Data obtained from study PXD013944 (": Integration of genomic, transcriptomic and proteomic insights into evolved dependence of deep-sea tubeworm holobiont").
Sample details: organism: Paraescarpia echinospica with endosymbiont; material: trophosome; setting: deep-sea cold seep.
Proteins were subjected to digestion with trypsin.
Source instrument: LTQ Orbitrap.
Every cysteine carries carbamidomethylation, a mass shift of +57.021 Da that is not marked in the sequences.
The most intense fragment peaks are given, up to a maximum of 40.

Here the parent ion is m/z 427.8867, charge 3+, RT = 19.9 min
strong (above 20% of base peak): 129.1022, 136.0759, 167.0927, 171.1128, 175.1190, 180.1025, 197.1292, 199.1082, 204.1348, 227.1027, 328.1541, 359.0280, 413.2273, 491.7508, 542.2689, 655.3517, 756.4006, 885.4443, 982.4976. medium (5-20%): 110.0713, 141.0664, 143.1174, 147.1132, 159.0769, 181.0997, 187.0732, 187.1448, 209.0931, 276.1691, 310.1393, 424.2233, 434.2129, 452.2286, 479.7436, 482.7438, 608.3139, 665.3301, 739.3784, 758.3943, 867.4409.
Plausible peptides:
  LGEPETIEHTR - 0.99
Chemical formula: C54H88N16O20
Monoisotopic mass: 1280.6361 Da
Mass error: +1.7 ppm
Explained intensity: 65%
Cleavages seen: 9 of 10
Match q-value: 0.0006
Measured neutral mass: 1280.638 Da
Stretches of unproven order: L1-G2
Identified fragments:
110.07 → imm H
143.12 → a2
159.08 → internal GE-CO
171.11 → b2
175.12 → y1
187.07 → internal GE
199.11 → internal EP-CO
209.09 → internal EP-H2O
227.10 → internal EP
276.17 → y2
413.23 → y3
482.74 → y8-H2O++
491.75 → y8++
542.27 → y4
655.35 → y5
739.38 → y6-NH3
756.40 → y6
867.44 → y7-H2O
885.44 → y7
982.50 → y8